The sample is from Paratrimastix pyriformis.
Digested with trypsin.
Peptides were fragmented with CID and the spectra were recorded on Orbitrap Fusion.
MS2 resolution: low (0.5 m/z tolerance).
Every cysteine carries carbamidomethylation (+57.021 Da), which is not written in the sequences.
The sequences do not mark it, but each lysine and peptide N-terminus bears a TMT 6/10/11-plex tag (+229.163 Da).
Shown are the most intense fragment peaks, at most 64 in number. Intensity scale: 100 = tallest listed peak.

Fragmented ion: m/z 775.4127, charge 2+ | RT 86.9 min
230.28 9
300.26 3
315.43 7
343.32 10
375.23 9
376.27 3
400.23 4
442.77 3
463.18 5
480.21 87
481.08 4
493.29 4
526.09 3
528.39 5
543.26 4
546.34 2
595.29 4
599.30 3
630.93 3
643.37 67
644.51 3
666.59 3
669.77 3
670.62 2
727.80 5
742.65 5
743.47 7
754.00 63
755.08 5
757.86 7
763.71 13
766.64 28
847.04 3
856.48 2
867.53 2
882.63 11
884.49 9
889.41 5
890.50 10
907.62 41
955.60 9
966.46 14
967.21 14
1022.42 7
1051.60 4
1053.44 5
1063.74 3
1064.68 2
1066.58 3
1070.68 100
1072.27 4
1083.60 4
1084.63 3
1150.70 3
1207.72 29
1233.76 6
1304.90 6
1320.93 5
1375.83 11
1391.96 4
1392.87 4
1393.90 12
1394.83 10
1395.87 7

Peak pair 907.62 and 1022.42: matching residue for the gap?
A difference of 114.80 is observed; it matches aspartate (D), residue mass 115.03.

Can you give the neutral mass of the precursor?
The calculation (m/z − 1.00728) × 2 returns 1548.811 Da.

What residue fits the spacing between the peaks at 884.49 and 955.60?
With a residue mass of 71.04, alanine (A) matches the gap of 71.11.

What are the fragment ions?
480.21 [y4], 595.29 [y5], 907.62 [y8], 1022.42 [y9], 1150.70 [y10], 1207.72 [y11], 343.32 [b1], 400.23 [b2], 528.39 [b3], 643.37 [b4], 884.49 [b6], 955.60 [b7], 1070.68 [b8], 1233.76 [b9], 1304.90 [b10], 1375.83 [b11], 300.26 [y3-NH3], 889.41 [y8-H2O], 890.50 [y8-NH3], 867.53 [b6-NH3], 315.43 [a1], 743.47 [a5], 766.64 [p-H2O²⁺], 481.08 [y4+i], 644.51 [b4+i]

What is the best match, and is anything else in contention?
1. IGQDQLADYAAR (very strong)

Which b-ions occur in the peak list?
b1, b2, b3, b4, b6, b7, b8, b9, b10 and b11.